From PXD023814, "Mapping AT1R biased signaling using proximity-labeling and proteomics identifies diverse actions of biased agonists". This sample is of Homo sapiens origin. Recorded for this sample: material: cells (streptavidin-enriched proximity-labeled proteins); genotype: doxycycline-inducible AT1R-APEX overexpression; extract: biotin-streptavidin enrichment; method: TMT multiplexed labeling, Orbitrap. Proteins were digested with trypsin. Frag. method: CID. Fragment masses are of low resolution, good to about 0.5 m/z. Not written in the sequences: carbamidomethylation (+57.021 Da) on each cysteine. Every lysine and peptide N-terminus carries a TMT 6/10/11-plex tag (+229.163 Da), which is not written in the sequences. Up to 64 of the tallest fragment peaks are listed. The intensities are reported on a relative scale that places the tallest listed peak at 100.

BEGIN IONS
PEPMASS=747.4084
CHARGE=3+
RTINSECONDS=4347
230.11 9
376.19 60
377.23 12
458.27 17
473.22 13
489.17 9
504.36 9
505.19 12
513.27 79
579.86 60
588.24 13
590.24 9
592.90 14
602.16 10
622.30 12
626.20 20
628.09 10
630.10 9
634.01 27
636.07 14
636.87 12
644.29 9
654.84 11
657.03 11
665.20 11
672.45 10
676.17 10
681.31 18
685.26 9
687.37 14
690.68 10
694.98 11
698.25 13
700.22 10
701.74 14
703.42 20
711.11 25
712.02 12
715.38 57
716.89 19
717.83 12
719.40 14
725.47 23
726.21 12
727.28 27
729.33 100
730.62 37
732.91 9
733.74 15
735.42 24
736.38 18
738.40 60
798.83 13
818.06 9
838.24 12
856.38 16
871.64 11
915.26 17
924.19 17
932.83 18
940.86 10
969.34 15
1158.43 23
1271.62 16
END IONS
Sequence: QENQWNELLETLHK, 0.99
Modifications: only the fixed ones; Elemental formula: C94[13C]8H160N24[15N]2O30; Calculated mass: 2239.2003 Da; Error: +1.4 ppm; Matched intensity: 38%; Bond coverage: 9 of 13; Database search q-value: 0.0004; Source protein: DENN domain-containing protein 1A (DENND1A, Q8TEH3); Protein positions: 124-137; Measured neutral mass: 2239.203 Da
Annotated peaks:
376.19 y1
377.23 y1 M+1
513.27 y2
579.86 b7++
626.20 y3
636.07 b8++
727.28 y4
729.33 b4
798.83 b11-H2O++
856.38 y5
915.26 b5
969.34 y6
1158.43 b7
1271.62 b8